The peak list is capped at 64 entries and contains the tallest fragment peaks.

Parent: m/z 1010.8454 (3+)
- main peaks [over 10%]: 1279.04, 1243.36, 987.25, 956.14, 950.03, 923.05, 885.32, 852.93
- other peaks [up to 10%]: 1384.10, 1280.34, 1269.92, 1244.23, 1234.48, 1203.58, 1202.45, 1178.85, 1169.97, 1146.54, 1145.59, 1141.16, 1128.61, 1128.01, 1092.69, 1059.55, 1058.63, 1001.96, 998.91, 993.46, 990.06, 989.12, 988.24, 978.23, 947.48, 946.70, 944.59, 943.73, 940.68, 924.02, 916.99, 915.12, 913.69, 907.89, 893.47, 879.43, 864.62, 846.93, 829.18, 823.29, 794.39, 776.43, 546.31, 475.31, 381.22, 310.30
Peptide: [TMT6plex]-GSEEPPVFLEIHYTGSPNATEAPLVF
Chance of being right: 90%
Calculated mass: 3029.5225 Da; Precursor error: -2.7 ppm; Bonds covered: 7 of 25; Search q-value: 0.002; Source protein: Cytosol aminopeptidase (Lap3, Q68FS4); Peptide ends: one end was not made by the enzyme
Peak labels: 546.31 [y5]; 1058.63 [y10]; 1202.45 [y12 +GS]; 915.12 [b14^2]; 943.73 [b15^2 +G]; 987.25 [b16^2 +S]; 1128.01 [b19^2 +PNA]; 1178.85 [b20^2 +T]; 1243.36 [b21^2 +E]; 1279.04 [b22^2 +A]; 978.23 [b16-18^2]; 923.05 [y17^2 or b24^3]; 1059.55 [y10 13C]; 1203.58 [y12 13C]

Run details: The sample was obtained from Rattus norvegicus. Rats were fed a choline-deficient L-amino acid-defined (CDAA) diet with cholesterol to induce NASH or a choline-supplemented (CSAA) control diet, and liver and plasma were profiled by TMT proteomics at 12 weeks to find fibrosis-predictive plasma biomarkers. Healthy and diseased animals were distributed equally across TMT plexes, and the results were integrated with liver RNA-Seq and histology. Sample details: strain: Han Wistar (RjHan:WI); time: 12 weeks on diet; diet: CDAA and CSAA animals mixed in one TMT plex. Digestion of the proteins employed trypsin. The fragmentation method was CID, and the measurements were made on Orbitrap Fusion Lumos. Expect fragment mass errors of up to 0.5 m/z.